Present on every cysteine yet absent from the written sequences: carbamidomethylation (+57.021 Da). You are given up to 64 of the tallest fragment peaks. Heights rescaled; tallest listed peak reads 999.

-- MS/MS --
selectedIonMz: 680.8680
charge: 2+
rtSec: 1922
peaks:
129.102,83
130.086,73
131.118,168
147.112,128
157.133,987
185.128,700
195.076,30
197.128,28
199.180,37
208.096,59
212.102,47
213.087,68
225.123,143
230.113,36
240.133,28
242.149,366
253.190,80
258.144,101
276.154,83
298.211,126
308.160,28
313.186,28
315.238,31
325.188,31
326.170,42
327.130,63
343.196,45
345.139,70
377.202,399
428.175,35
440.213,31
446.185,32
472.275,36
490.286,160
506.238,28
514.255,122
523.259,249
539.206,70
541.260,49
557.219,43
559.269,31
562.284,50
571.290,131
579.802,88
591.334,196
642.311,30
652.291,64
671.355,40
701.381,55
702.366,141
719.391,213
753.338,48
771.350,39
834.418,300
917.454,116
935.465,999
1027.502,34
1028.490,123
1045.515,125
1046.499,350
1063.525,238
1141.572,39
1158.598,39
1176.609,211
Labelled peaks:
129.102: y1-H2O
130.086: y1-NH3
147.112: y1
157.133: a2
185.128: b2
212.102: QT-H2O internal
230.113: QT internal
242.149: LQ internal
258.144: y2-H2O
276.154: y2
298.211: b3
325.188: LQT-H2O internal
327.130: QTD-H2O internal
343.196: LQT internal
345.139: QTD internal
377.202: y3
446.185: TDQT internal
472.275: y4-H2O
490.286: y4
523.259: y9-H2O²⁺
579.802: y10-H2O²⁺
591.334: y5
701.381: y6-H2O
702.366: y6-NH3
719.391: y6
834.418: y7
917.454: y8-H2O
935.465: y8
1045.515: y9-H2O
1046.499: y9-NH3
1063.525: y9
1158.598: y10-H2O
1176.609: y10
Putative peptide: AILQTDQTLTEK
Reliability: 99%
Chemical formula: C58H101N15O22
Monoisotopic mass: 1359.7246 Da
Error: -2.3 ppm
Explained intensity: 79%
Cleavages seen: 10 of 11
Protein: Guanylate-binding protein 1 (GBP1, P32455)
Location: 474-485
Protein's organism: Homo sapiens
Residues the ladder does not order: A1-I2

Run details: Organism: Homo sapiens. Fragmentation mode: HCD.